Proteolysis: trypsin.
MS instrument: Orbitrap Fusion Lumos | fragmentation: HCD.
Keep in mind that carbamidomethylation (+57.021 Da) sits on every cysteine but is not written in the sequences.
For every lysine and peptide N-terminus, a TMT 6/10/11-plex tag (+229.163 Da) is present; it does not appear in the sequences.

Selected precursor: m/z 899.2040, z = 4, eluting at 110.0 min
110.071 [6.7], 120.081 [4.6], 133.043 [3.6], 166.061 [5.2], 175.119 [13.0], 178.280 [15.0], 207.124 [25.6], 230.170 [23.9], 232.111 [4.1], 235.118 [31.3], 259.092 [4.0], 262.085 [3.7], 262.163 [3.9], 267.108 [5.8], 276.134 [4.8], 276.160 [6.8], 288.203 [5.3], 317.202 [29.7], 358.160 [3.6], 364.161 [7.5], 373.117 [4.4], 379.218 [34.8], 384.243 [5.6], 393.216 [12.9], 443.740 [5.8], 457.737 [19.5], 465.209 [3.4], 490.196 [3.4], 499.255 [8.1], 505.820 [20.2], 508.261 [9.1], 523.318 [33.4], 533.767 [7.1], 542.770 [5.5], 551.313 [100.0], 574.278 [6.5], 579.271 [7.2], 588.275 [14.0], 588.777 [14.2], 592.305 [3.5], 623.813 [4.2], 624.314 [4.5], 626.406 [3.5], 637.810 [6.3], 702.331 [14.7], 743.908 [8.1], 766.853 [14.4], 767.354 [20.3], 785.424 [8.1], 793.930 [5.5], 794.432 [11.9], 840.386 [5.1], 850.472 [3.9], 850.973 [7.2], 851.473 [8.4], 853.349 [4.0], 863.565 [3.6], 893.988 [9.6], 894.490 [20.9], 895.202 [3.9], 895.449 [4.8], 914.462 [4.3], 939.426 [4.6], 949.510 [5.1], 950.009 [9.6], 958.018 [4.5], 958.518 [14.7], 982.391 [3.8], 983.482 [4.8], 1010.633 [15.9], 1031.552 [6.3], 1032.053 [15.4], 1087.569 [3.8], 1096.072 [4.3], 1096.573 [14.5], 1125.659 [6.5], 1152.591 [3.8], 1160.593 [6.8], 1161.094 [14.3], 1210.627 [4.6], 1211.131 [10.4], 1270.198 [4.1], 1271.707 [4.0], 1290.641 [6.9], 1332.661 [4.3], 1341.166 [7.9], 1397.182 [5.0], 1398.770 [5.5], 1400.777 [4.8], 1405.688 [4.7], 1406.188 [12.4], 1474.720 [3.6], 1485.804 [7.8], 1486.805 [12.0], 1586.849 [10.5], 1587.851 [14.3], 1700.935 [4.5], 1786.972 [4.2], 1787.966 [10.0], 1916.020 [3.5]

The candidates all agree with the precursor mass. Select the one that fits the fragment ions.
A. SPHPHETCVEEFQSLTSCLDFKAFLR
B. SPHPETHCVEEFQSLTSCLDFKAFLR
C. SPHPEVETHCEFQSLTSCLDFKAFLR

A
b and y ions that find a matching peak: 30 for A, 26 for B and 22 for C.

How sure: confident, 99%
Identified fragments: 551.313 b3 | 523.318 a3 | 235.118 int(PH) | 317.202 b1 | 207.124 int(PH-CO) | 230.170 whole tag | 767.354 b11^2+ M+1 | 505.820 y6^2+ | 457.737 b6^2+ | 1010.633 y6 | 702.331 b10^2+ | 766.853 b11^2+ | 1587.851 y11 M+1 | 1161.094 y17^2+ M+1 | 588.777 b8^2+ M+1 | 588.275 b8^2+ | 175.119 y1 | 393.216 b5^2+ | 1486.805 y10 M+1 | 1586.849 y11 | 950.009 y14-NH3^2+ M+1 | 893.988 y13^2+ | 508.261 b7^2+ | 851.473 y12^2+ M+2 | 499.255 b7-H2O^2+ | 785.424 b5 | 1485.804 y10 | 364.161 int(PHE) | 850.973 y12^2+ M+1 | 579.271 b8-H2O^2+ | 276.160 b3^2+ | 1160.593 y17^2+ | 110.071 Imm-H | 1125.659 y7 | 637.810 b9^2+ | 1031.552 y15^2+ | 267.108 int(HE) | 793.930 y11^2+ | 1398.770 y9 | 288.203 y2 | 840.386 b12^2+ | 949.510 y14-NH3^2+ | 276.134 int(FQ) | 120.081 Imm-F | 939.426 b14-NH3^2+ | 958.018 y14^2+ | 1096.072 y16^2+ | 914.462 b6 | 1786.972 y13 | 259.092 int(EE) | 850.472 y12^2+ | 1087.569 y16-NH3^2+ | 262.085 int(TC) | 358.160 int(VEE) | 133.043 Imm-C(cam) | 863.565 y5 | 490.196 int(ETCV) | 465.209 int(PHET)